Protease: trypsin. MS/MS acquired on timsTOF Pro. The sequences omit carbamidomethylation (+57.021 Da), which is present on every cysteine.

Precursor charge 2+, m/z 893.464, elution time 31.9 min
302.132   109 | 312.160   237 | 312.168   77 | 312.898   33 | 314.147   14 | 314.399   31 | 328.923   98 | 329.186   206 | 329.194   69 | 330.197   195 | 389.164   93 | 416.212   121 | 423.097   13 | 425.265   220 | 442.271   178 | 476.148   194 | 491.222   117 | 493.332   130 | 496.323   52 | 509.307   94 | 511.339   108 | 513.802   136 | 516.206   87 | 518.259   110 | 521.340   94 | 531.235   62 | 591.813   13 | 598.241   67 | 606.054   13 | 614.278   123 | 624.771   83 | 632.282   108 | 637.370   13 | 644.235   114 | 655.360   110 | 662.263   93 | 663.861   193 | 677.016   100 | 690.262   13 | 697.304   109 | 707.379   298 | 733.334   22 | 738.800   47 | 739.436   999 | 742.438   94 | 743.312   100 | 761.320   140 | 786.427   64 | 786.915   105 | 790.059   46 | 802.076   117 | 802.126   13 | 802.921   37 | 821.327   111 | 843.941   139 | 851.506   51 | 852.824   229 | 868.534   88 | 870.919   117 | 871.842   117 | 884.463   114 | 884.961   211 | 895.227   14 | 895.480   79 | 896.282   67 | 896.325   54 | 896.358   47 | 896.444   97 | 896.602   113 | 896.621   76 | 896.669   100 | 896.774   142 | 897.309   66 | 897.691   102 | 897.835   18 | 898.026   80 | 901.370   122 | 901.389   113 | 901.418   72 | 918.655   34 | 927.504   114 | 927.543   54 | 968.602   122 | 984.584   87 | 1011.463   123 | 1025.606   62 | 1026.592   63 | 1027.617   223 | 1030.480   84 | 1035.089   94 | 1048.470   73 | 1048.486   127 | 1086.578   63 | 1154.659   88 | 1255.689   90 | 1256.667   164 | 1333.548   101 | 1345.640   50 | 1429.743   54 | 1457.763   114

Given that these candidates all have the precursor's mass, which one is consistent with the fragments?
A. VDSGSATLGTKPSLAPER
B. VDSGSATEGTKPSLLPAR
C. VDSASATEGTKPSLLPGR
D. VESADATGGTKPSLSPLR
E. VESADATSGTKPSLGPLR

VDSASATEGTKPSLLPGR (C). b and y ions matched in the spectrum: 3 for A, 3 for B, 16 for C, 1 for D and 6 for E.

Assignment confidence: 0.99
Fragment assignments:
y7	739.436
y14(2+)	707.379
prec-NH3(2+)	884.961
y13(2+)	663.861
y4	442.271
b8	761.320
y17(2+)	843.941
b7-H2O	614.278
y9	968.602
int EGTK	416.212
prec-H2O(2+)	884.463
b15	1457.763
b10-H2O	901.389
y13-NH3(2+)	655.360
b3	302.132
b7	632.282
b8-H2O	743.312
int SATE	389.164
y12	1255.689
y11	1154.659
b11-NH3	1030.480
y3-NH3	312.168
y3	329.194
y16(2+)	786.427
b6	531.235
y10	1025.606
a15	1429.743
a8	733.334